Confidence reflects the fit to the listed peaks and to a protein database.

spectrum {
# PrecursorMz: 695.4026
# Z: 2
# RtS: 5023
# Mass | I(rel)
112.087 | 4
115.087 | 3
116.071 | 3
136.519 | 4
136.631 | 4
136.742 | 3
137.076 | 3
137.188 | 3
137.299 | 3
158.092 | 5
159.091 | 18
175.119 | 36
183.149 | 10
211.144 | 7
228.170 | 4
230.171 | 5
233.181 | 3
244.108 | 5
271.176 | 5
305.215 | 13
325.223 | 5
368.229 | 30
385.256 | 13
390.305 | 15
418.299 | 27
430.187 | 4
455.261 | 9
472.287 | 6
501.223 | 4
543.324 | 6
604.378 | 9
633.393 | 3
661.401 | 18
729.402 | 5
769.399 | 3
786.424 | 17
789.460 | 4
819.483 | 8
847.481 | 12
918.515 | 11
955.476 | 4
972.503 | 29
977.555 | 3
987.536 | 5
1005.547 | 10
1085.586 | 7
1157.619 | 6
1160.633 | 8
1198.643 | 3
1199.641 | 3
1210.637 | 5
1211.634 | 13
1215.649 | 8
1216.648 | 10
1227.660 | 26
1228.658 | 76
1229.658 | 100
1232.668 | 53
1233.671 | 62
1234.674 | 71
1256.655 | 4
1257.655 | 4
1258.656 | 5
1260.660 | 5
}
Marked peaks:
m/z 175.119: y1
m/z 385.256: y3
m/z 472.287: y4
m/z 543.324: y5
m/z 729.402: y6
m/z 786.424: y7
m/z 972.503: y8
m/z 418.299: b1
m/z 604.378: b2
m/z 661.401: b3
m/z 847.481: b4
m/z 918.515: b5
m/z 1005.547: b6
m/z 158.092: y1-NH3
m/z 271.176: y2-NH3
m/z 368.229: y3-NH3
m/z 455.261: y4-NH3
m/z 769.399: y7-NH3
m/z 955.476: y8-NH3
m/z 987.536: b6-H2O
m/z 390.305: a1
m/z 819.483: a4
m/z 977.555: a6
m/z 430.187: internal WGW
m/z 501.223: internal WGWA
m/z 112.087: immonium R-NH3
m/z 159.091: immonium W
m/z 305.215: tag ion
Best candidate: [TMTpro]-LWGWASPLR [0.99]
Precursor error: +1.2 ppm
Bonds covered: 7 of 8
From protein: Activating signal cointegrator 1 complex subunit 3 (ASCC3, Q8N3C0)
Protein's organism: Homo sapiens
Residues whose order the peaks leave open: P7-L8

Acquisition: The sample was taken from Homo sapiens. Experimental condition: material: cells. Protease used: trypsin. The data were collected using HCD fragmentation.